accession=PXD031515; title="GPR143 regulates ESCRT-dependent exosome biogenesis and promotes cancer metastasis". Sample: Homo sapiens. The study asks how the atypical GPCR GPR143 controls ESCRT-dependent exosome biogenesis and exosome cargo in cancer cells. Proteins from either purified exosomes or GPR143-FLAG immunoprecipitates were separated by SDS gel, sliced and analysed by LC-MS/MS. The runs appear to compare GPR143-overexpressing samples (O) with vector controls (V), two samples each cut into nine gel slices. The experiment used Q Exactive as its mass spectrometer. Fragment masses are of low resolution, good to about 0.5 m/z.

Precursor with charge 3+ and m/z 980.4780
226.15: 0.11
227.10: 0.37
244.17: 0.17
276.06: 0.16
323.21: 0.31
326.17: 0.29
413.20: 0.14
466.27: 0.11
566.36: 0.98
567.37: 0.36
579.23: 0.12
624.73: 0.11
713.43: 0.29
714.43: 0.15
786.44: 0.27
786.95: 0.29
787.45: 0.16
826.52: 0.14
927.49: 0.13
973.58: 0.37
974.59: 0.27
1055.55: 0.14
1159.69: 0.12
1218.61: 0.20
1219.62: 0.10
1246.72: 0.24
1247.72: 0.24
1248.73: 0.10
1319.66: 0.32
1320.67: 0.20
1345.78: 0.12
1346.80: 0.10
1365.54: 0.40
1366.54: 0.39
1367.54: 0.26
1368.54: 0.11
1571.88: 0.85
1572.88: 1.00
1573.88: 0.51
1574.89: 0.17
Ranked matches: none found
Observed mass: 2938.412 Da